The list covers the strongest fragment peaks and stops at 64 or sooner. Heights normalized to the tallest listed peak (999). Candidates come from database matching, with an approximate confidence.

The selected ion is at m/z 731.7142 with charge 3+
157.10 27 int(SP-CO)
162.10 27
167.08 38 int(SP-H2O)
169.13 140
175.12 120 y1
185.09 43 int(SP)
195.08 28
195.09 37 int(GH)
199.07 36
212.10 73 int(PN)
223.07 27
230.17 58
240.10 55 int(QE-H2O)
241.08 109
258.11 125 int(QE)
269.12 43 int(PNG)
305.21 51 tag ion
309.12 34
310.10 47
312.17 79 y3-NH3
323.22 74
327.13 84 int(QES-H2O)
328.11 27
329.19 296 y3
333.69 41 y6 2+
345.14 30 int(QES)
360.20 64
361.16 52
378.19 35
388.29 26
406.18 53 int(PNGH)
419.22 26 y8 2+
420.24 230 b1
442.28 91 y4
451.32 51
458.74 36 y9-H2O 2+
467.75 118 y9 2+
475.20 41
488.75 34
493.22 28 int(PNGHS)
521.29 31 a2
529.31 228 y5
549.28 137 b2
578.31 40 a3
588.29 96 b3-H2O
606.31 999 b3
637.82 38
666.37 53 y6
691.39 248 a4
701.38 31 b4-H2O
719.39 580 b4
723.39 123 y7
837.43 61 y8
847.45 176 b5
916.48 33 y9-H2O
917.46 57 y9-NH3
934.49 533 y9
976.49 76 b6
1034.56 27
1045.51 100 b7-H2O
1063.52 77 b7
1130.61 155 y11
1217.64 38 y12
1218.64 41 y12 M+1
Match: [TMTpro]-DEGIQESPVPNGHSLPGR, probability 99%
Modified residues: a TMTpro tag on the N-terminus
Calculated monoisotopic mass: 2192.1146 Da
Matched intensity: 85%
Bonds covered: 15 of 17
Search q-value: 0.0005
Protein match: Paired box protein Pax-5 (Pax5, Q02650)
Location: 200-217
Measured neutral mass: 2192.121 Da
Residues the ladder does not order: P8-V9, P16-G17

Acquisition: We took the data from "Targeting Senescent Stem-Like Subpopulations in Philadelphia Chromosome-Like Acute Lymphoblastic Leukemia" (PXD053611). Derived from Mus musculus. The study looks for mechanisms of therapeutic escape in CRLF2-rearranged Ph-like acute lymphoblastic leukemia patient-derived xenografts treated in vivo with the JAK inhibitor ruxolitinib. Leukemia cells harvested at five treatment timepoints from two xenograft models were combined in one TMT16 phosphoproteomics pool. The pool was fractionated, and each run is one fraction. Digested with trypsin. Recorded with HCD fragmentation (instrument: Q Exactive HF).